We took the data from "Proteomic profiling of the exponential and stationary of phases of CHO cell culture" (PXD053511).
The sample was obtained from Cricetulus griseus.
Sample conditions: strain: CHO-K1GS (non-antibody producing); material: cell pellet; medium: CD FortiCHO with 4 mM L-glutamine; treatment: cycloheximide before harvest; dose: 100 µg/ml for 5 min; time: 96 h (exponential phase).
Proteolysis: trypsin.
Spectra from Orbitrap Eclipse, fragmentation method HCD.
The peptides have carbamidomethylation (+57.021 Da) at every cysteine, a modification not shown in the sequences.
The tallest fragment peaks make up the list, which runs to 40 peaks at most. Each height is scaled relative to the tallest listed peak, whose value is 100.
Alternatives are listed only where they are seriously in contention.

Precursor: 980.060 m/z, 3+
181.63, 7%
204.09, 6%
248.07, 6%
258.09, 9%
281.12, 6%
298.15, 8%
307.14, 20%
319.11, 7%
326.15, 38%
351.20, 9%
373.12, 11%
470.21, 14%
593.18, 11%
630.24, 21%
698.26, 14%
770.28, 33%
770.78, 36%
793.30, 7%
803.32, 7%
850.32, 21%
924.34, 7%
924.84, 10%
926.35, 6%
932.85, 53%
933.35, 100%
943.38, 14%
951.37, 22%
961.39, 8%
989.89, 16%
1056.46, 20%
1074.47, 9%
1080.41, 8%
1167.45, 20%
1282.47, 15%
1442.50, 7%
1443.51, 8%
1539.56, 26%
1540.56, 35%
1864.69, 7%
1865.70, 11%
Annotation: b2 248.07 | internal PC 258.09 | y2 307.14 | b3 319.11 | internal PGGN 326.15 | internal PCD 373.12 | y3 470.21 | b5 593.18 | y4 630.24 | y12^2 770.28 | y12^2 isotope 770.78 | y5 793.30 | b7 803.32 | y6 850.32 | y16-NH3^2 924.34 | y16-NH3^2 isotope 924.84 | y16^2 932.85 | y7-H2O 933.35 | b9-H2O 943.38 | y7 951.37 | b9 961.39 | b10-H2O 1056.46 | b10 1074.47 | y8 1080.41 | y9 1167.45 | y10 1282.47 | y11 1442.50 | y11 isotope 1443.51 | y12 1539.56 | y12 isotope 1540.56 | y16 1864.69 | y16 isotope 1865.70
ID: SCACNPLGTIPGGNPCDSETGYCYCK
How sure: 99%
PTMs: only the fixed ones; Theoretical neutral mass: 2937.1496 Da; Neutral mass: 2937.158 Da; Order not fixed by the main ion series: S1-C2, C4-N5, P6-L7, G8-T9, P11-N14, C25-K26